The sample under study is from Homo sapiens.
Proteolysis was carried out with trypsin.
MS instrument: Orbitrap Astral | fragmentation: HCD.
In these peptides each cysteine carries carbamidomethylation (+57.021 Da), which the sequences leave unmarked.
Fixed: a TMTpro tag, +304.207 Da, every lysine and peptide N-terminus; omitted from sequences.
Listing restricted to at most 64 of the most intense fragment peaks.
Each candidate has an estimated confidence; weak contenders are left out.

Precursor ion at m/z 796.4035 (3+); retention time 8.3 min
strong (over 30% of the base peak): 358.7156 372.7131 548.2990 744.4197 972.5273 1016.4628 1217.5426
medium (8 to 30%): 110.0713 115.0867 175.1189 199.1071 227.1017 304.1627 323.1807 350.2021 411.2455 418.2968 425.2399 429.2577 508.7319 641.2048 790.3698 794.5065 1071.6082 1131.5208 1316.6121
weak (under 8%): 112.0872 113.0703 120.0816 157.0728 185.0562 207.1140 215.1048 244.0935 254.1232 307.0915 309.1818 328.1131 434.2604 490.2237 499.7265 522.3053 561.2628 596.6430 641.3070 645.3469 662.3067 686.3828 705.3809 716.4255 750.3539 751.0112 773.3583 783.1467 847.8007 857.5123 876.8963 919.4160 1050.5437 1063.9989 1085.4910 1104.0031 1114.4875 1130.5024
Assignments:
175.1189: y1 +R
304.1627: y2 +E
490.2237: y4 +GE
561.2628: y5 +A
662.3067: y6 +T
790.3698: y7 +Q
919.4160: y8 +E
1016.4628: y9 +P
508.7319: y9^2+
1130.5024: y10 +N
1217.5426: y11 +S
1316.6121: y12 +V
434.2604: b1 +E
548.2990: b2 +N
645.3469: b3 +P
744.4197: b4 +V
857.5123: b5 +L
972.5273: b6 +D
1071.6082: b7 +V
499.7265: y9-18^2+
716.4255: a4
199.1071: PE-28 internal
215.1048: DV internal
227.1017: PE internal
425.2399: PVLD internal
112.0872: R-17 immonium
Leading candidate: ENPVLDVVSNPEQTAGEER - 0.99
Monoisotopic mass: 2386.1937 Da
Precursor mass error: -2.1 ppm
Matched intensity: 56%
Bonds covered: 17 of 18
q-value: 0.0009
From protein: TP53-binding protein 1 (TP53BP1, Q12888)
Protein positions: 55-73
Observed mass: 2386.189 Da
Residues the ladder does not order: G16-E17